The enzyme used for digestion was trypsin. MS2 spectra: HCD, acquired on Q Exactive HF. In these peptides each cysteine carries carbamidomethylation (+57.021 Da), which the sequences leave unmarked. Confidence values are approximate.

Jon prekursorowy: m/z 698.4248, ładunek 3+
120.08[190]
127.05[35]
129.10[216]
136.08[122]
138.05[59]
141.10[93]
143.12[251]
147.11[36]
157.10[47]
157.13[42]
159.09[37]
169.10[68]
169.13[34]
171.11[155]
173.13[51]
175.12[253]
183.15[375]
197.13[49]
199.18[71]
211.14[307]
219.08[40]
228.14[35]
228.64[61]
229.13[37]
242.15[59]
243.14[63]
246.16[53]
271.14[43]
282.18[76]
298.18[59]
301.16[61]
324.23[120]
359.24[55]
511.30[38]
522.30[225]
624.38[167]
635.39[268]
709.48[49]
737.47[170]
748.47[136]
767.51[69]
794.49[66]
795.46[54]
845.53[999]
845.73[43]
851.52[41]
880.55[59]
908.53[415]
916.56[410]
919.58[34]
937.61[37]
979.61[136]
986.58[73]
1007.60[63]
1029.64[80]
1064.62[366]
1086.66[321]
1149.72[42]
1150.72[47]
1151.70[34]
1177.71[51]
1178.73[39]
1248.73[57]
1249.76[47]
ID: SGRPLLIGGGVGIAPLIYLAR
Posterior probability: 0.99
Modified residues: none | Precursor mass error: +0.2 ppm | Cleavages seen: 17 of 20 | Neutral mass: 2092.253 Da | Order not shown by the fragments: S1-R3, P4-L5
Fragment annotation:
127.05 b2-H2O
129.10 internal GV-CO
136.08 imm Y
141.10 internal AP-CO
143.12 internal IG-CO
157.10 internal GV
169.10 internal AP
171.11 internal IG
175.12 y1
183.15 internal PL-CO
211.14 internal PL
228.14 internal IGG
229.13 y2-NH3
242.15 internal GIA
246.16 y2
271.14 internal GGGV
282.18 internal IAP
301.16 b3
324.23 internal PLL
359.24 y3
511.30 b5
522.30 y4
624.38 b6
635.39 y5
737.47 b7
748.47 y6
794.49 b8
845.53 y7
851.52 b9
908.53 b10
916.56 y8
979.61 a11
1007.60 b11
1029.64 y9
1064.62 b12
1086.66 y10
1149.72 a13
1150.72 a13+i
1177.71 b13
1248.73 b14